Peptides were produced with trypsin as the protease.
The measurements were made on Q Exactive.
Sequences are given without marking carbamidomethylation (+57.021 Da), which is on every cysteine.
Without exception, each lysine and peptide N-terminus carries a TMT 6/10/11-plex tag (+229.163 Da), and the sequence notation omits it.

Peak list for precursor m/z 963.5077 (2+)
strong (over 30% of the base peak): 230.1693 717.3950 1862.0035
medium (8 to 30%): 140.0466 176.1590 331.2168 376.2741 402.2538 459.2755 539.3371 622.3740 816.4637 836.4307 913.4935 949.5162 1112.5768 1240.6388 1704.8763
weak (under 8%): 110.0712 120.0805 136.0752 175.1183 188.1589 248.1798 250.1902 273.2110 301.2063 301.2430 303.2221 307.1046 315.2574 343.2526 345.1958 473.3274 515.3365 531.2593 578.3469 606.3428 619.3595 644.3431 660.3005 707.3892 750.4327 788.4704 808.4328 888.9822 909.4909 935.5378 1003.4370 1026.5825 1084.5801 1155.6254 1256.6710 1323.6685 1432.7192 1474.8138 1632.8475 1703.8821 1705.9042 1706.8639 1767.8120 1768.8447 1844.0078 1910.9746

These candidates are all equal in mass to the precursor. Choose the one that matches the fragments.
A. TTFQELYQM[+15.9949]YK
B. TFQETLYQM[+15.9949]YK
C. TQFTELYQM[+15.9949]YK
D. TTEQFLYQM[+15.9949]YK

Pick C, TQFTELYQM[+15.9949]YK. The matched b and y ions number 8 for A, 8 for B, 10 for C and 7 for D.

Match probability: 99%
Peaks accounted for:
120.0805 immonium F
136.0752 immonium Y
230.1693 cleaved tag
303.2221 a1+
331.2168 b1+
376.2741 y1+
459.2755 b2+
539.3371 y2+
578.3469 a3+
606.3428 b3+
622.3740 y3-CH4SO+
707.3892 b4+
750.4327 y4-CH4SO+
808.4328 a5+
836.4307 b5+
913.4935 y5-CH4SO+
949.5162 b6+
1026.5825 y6-CH4SO+
1084.5801 a7+
1112.5768 b7+
1155.6254 y7-CH4SO+
1240.6388 b8+
1256.6710 y8-CH4SO+
1323.6685 b9-CH4SO+